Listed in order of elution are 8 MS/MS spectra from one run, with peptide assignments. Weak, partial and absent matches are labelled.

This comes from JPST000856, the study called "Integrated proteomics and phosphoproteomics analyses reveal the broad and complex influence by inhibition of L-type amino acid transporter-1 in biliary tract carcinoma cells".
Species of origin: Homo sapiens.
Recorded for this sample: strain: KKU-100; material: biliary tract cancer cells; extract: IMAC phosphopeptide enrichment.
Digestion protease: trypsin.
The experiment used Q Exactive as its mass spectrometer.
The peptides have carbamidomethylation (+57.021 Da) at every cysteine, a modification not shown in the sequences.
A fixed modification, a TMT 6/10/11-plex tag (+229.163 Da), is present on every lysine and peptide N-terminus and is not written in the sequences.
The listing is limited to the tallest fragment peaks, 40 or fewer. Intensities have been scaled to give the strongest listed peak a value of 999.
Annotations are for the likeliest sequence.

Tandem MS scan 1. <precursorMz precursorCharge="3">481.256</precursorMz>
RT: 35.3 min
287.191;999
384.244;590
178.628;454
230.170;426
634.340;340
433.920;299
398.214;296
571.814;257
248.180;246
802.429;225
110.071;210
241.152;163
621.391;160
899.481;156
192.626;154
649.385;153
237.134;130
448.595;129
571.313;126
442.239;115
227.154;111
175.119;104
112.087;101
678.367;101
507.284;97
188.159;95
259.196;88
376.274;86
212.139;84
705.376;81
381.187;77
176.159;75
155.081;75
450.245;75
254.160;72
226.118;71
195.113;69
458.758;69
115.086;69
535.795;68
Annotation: y1 = 175.119, b1 = 287.191, b2 = 384.244, b5 = 649.385, y4-H3PO4 = 442.239, a1 = 259.196, a5 = 621.391, prec-H3PO4+++ = 448.595, Imm-R-NH3 = 112.087, tag ion = 230.170
Candidate: GPPPAPRPTS[Phospho]R
Confidence: possible
Competing matches: GPPPAPRPT[Phospho]SR (possible)
The site of the modification is ambiguous.
Taxon: Homo sapiens

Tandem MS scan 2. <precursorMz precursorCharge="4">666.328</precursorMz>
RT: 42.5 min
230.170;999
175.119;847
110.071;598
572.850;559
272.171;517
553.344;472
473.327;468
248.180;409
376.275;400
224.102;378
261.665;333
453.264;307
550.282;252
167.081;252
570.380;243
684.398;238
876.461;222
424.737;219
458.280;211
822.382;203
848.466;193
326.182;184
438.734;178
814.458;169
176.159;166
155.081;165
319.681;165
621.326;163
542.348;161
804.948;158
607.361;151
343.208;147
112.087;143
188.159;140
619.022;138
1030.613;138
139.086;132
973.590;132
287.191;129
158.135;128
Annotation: y1 = 175.119, y3 = 343.208, y5 = 553.344, y11++ = 572.850, b3++ = 319.681, b5 = 876.461, b5++ = 438.734, y3-NH3 = 326.182, y9-NH3 = 973.590, y10-NH3 = 1030.613, y12-H3PO4++ = 607.361, y14-H3PO4++ = 684.398, b3-NH3 = 621.326, b8-H3PO4++ = 550.282, a5 = 848.466, Imm-H = 110.071, Imm-R-NH3 = 112.087, tag ion = 230.170
Candidate: HRDTHPGS[Phospho]PGS[Phospho]PGPALRPLPAR
Confidence: probable
Modifications: phosphorylation on S8 and phosphorylation on S11
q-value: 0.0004
Taxon: Homo sapiens

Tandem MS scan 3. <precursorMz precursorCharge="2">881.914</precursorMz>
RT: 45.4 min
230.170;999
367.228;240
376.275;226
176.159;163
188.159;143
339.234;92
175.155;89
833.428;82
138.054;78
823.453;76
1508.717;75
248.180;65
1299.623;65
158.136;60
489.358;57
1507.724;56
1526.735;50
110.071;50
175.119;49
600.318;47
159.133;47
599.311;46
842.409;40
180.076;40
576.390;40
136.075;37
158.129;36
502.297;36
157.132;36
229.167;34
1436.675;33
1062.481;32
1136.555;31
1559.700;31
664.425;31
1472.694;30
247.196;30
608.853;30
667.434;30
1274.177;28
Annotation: y1 = 376.275, y2 = 489.358, y3 = 576.390, y5 = 823.453, b1 = 367.228, b3-H3PO4 = 599.311, a1 = 339.234, a2 = 502.297, Imm-H = 110.071, Imm-Y = 136.075, tag ion = 230.170
Candidate: HYS[Phospho]QDCSSIK
Confidence: confident
Modifications: phosphorylation on S3
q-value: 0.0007
Taxon: Homo sapiens

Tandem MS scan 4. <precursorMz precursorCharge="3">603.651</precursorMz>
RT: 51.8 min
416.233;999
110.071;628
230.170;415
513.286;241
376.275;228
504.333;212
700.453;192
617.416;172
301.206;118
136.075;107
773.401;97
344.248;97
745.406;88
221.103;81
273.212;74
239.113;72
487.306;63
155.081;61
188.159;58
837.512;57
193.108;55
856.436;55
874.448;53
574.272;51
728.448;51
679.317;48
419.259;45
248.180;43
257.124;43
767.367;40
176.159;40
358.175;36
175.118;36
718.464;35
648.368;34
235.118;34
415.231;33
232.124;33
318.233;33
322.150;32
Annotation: y1 = 376.275, y2 = 504.333, y3 = 617.416, b1 = 301.206, b2 = 416.233, b3 = 513.286, b5 = 773.401, b6 = 874.448, y2-NH3 = 487.306, y4-H3PO4 = 700.453, y5-H3PO4 = 837.512, y5-H3PO4++ = 419.259, y9-H3PO4++ = 648.368, b6-H2O = 856.436, a1 = 273.212, a5 = 745.406, int. TH-H2O = 221.103, int. TH = 239.113, int. PPY = 358.175, Imm-H = 110.071, Imm-Y = 136.075, tag ion = 230.170
Candidate: ADPPYTHT[Phospho]IQK
Confidence: confident
Modifications: phosphorylation on T8
Taxon: Homo sapiens

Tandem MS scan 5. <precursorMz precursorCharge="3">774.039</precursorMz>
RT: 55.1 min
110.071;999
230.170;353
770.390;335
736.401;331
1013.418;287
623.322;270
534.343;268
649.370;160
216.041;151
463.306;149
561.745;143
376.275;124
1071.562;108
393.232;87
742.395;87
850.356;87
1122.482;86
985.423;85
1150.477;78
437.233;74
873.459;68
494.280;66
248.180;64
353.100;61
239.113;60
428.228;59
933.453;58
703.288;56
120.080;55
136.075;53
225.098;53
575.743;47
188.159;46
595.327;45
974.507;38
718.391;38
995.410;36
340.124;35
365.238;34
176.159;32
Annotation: y1 = 376.275, y2 = 463.306, y3 = 534.343, y4 = 649.370, y5 = 736.401, y6 = 873.459, y6++ = 437.233, y7 = 974.507, y8 = 1071.562, b1 = 393.232, b2 = 494.280, b3 = 623.322, b4 = 770.390, b5 = 1013.418, b6 = 1150.477, b6++ = 575.743, y5-H2O = 718.391, y6-H2O++ = 428.228, b5-H2O = 995.410, a1 = 365.238, a3 = 595.327, a4 = 742.395, a5 = 985.423, a6 = 1122.482, int. HS = 225.098, int. TH = 239.113, int. HSD = 340.124, Imm-H = 110.071, Imm-F = 120.080, Imm-Y = 136.075, Imm-Y(ph) = 216.041, tag ion = 230.170
Candidate: YTEFY[Phospho]HVPTHSDASK
Confidence: confident
Modifications: phosphorylation on Y5
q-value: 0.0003
Taxon: Homo sapiens

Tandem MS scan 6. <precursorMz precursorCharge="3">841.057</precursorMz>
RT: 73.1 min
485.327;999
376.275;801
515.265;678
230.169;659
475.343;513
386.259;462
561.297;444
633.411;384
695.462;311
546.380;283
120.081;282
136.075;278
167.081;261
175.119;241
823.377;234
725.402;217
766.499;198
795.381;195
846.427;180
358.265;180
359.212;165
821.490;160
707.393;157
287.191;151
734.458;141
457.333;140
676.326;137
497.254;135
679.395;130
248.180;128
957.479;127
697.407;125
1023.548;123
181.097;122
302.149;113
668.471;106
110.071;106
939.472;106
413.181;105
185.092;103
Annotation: y1 = 376.275, y2 = 475.343, y3 = 546.380, y4 = 633.411, y5 = 734.458, y6 = 821.490, y8 = 1023.548, b1 = 359.212, b5 = 823.377, y1-H2O = 358.265, y2-H2O = 457.333, b3-H3PO4 = 515.265, b5-H3PO4 = 725.402, a5 = 795.381, Imm-F = 120.081, Imm-Y = 136.075, tag ion = 230.169
Candidate: ESS[Phospho]PLYS[Phospho]PTFSDSTSAVK
Confidence: likely
Competing matches: ES[Phospho]SPLYS[Phospho]PTFSDSTSAVK (unlikely); ESS[Phospho]PLY[Phospho]SPTFSDSTSAVK (unlikely); ESS[Phospho]PLYSPT[Phospho]FSDSTSAVK (unlikely)
The site of the modification is ambiguous.
Taxon: Homo sapiens

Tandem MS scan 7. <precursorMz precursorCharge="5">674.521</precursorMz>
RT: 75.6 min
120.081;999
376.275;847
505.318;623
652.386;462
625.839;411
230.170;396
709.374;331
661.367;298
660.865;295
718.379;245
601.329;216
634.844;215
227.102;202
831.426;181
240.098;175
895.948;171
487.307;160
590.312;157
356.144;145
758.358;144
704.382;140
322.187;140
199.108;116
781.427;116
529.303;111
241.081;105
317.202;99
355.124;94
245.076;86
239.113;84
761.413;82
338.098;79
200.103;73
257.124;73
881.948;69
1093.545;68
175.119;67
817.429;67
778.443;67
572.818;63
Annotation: y1 = 376.275, y2 = 505.318, y3 = 652.386, y4 = 781.427, b1 = 317.202, b5 = 778.443, y2-H2O = 487.307, b5-NH3 = 761.413, b8-H3PO4++ = 529.303, b9-H3PO4++ = 572.818, b10-H3PO4++ = 601.329, b12-H3PO4++ = 718.379, b12-H2O++ = 758.358, b14-H3PO4++ = 831.426, b15-H3PO4++ = 895.948, int. PE-CO = 199.108, int. AQ = 200.103, int. PE = 227.102, int. DE = 245.076, int. QQ = 257.124, int. PEE = 356.144, Imm-F = 120.081, tag ion = 230.170
Candidate: SFGTRPLS[Phospho]SGFSPEEAQQQDEEFEK
Confidence: probable
Competing matches: SFGTRPLSS[Phospho]GFSPEEAQQQDEEFEK (unlikely)
The site of the modification is ambiguous.
Modifications: phosphorylation on S8
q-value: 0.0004
Taxon: Homo sapiens

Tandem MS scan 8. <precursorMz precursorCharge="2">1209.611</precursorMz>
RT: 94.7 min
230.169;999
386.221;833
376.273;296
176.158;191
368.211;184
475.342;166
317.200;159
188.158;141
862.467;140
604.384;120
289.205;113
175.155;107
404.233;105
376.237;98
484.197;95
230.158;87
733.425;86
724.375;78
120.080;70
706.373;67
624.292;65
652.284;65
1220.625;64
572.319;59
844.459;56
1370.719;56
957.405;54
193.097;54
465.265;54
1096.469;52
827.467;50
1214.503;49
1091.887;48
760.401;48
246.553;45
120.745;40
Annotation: y1 = 376.273, y2 = 475.342, y3 = 604.384, y4 = 733.425, y5 = 862.467, b1 = 317.200, b2 = 484.197, b4 = 652.284, y5-H2O = 844.459, y10-H2O++ = 724.375, b2-H3PO4 = 386.221, a1 = 289.205, a4 = 624.292, Imm-F = 120.080, tag ion = 230.169
Candidate: SS[Phospho]PATSLFVELDEEEVK
Confidence: possible
Competing matches: SSPAT[Phospho]SLFVELDEEEVK (unlikely); SSPATS[Phospho]LFVELDEEEVK (unlikely)
The site of the modification is ambiguous.
Taxon: Homo sapiens